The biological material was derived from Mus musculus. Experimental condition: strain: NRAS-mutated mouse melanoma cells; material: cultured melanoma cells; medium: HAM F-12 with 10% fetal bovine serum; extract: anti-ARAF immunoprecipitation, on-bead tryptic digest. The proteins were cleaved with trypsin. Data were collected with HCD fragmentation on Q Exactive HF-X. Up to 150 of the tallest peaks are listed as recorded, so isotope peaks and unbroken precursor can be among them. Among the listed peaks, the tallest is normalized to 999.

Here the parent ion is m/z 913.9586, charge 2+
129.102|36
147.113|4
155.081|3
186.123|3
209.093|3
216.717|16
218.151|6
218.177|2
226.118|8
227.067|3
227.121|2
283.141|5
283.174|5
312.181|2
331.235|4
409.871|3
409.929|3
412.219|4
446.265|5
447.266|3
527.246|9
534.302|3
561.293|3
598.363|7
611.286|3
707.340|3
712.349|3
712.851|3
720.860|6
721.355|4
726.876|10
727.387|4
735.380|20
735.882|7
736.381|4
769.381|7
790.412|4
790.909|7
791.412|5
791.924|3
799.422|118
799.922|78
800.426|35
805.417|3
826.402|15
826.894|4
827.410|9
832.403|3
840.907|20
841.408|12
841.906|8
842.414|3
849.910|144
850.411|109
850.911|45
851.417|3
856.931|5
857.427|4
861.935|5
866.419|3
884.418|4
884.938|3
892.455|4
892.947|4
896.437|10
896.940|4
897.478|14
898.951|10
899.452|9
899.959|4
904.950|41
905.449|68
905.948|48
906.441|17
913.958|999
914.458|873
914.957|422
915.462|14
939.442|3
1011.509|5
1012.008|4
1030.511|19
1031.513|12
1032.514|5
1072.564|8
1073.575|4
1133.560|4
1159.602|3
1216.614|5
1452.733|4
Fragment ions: 147.113 is y1 +K, 534.302 is y5, 1072.564 is y11, 1159.602 is y12 +S, 1216.614 is y13 +G, 735.380 is y15^2 +PR, 799.422 is y17^2 +GA, 856.931 is y18^2 +D, 611.286 is b7, 939.442 is b11, 840.907 is b19^2, 129.102 is y1-H2O, 1452.733 is y15-NH3, 726.876 is y15-NH3^2, 790.412 is y17-H2O^2, 790.909 is y17-NH3^2, 832.403 is b19-NH3^2, 904.950 is precursor-H2O^2, 905.449 is precursor-NH3^2, 913.958 is precursor^2, 226.118 is int GAP, 227.121 is int GAP iso1, 735.882 is y15^2 iso1, 736.381 is y15^2 iso2, 791.412 is y17-NH3^2 iso1, 799.922 is y17^2 iso1, 800.426 is y17^2 iso2, 841.408 is b19^2 iso1, 841.906 is b19^2 iso2, 842.414 is b19^2 iso3, 857.427 is y18^2 iso1, 905.948 is precursor-NH3^2 iso1, 914.458 is precursor^2 iso1, 914.957 is precursor^2 iso2, 915.462 is precursor^2 iso3, 1073.575 is y11 iso1
Best candidate: GGDGAPRGSPSPASVSSGRK - 0.90
Modifications: none
Formula: C73H123N27O28
Theoretical neutral mass: 1825.9031 Da
Mass error: -0.2 ppm
Backbone bonds with an ion: 9 of 19
Protein: Serine/threonine-protein kinase A-Raf (Araf, P04627)
Protein's organism: Mus musculus